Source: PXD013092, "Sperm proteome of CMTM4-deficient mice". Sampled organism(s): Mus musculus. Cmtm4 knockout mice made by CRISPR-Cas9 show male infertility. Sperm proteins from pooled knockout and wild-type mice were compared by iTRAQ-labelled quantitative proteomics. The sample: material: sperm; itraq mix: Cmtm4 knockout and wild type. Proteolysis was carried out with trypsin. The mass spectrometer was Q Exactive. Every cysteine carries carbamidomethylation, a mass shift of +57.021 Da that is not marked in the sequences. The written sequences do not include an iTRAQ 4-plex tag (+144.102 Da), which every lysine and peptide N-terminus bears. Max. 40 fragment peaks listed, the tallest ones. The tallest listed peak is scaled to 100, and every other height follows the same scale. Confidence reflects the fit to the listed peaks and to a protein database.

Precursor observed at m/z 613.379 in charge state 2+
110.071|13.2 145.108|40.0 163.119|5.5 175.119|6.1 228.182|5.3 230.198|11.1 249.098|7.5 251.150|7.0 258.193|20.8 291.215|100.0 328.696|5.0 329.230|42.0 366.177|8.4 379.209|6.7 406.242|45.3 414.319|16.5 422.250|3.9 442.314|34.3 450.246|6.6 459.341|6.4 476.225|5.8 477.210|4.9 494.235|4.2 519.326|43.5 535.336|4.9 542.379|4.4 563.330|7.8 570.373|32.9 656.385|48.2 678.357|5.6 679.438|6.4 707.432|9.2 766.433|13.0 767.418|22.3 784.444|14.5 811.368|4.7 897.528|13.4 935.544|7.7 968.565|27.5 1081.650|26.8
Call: IAIQHLDK (prob. 0.99)
Molecular formula: C50[13C]6H96N14[15N]2O14 | Theoretical neutral mass: 1224.7434 Da | Share of listed intensity explained: 86% | Bond coverage: 7 of 7 | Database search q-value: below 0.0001 | From protein: T-complex protein 1 subunit epsilon (Cct5, P80316) | Species: Mus musculus | Neutral mass: 1224.743 Da | Order not fixed by the main ion series: none
Peaks accounted for:
110.071|13.2(imm. H) 145.108|40.0(whole tag) 163.119|5.5(?) 175.119|6.1(?) 228.182|5.3(?) 230.198|11.1(a1) 249.098|7.5(?) 251.150|7.0(internal HL) 258.193|20.8(b1) 291.215|100.0(y1) 328.696|5.0(y4^2+) 329.230|42.0(b2) 366.177|8.4(internal HLD) 379.209|6.7(internal IQH) 406.242|45.3(y2) 414.319|16.5(a3) 422.250|3.9(?) 442.314|34.3(b3) 450.246|6.6(internal AIQH) 459.341|6.4(?) 476.225|5.8(?) 477.210|4.9(?) 494.235|4.2(internal QHLD) 519.326|43.5(y3) 535.336|4.9(?) 542.379|4.4(a4) 563.330|7.8(?) 570.373|32.9(b4) 656.385|48.2(y4) 678.357|5.6(?) 679.438|6.4(a5) 707.432|9.2(b5) 766.433|13.0(y5-H2O) 767.418|22.3(y5-NH3) 784.444|14.5(y5) 811.368|4.7(?) 897.528|13.4(y6) 935.544|7.7(b7) 968.565|27.5(y7) 1081.650|26.8(?)